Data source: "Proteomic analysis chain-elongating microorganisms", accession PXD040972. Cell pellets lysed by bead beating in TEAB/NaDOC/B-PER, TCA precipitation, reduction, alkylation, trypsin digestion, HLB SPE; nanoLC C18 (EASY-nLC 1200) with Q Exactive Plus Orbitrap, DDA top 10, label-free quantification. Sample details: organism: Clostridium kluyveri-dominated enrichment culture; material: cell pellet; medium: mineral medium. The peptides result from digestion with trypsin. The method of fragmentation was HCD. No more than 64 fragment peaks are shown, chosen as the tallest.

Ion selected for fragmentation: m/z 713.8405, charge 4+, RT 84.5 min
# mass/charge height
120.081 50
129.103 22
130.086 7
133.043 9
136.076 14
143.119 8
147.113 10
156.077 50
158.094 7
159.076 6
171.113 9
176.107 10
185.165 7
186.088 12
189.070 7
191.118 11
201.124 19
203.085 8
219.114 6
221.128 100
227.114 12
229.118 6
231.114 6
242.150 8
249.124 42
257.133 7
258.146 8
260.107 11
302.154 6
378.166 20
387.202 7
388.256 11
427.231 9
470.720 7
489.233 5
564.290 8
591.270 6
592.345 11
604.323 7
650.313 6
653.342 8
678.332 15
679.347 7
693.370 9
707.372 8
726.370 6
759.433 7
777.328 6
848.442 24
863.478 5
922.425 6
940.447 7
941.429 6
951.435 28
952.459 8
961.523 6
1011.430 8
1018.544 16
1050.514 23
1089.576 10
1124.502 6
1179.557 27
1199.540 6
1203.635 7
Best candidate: EKLHNASC[Carbamidomethyl]MAGMAFTNAGLGINHSLAH
Estimated confidence: 0.99
Elemental formula: C120H190N38O37S3 | Monoisotopic mass: 2851.3316 Da | Share of listed intensity explained: 36% | Neutral mass: 2851.333 Da | Cleavage: one end was not made by the enzyme
Ions assigned: 120.081: immonium F | 156.077: y1 | 848.442: y8 | 1018.544: y10 | 678.332: y6 | 227.114: y2 | 260.107: int MAG | 1089.576: y11 | 133.043: immonium C(cam) | 693.370: b6 | 427.231: y4 | 258.146: b2 | 242.150: int AGL | 564.290: y5 | 604.323: b5-H2O | 387.202: y7-H2O^2 | 470.720: b8^2 | 1203.635: y12 | 961.523: y9 | 1124.502: b10-H2O | 726.370: y14^2 | 591.270: b11-H2O^2 | 922.425: b8-H2O | 1199.540: b11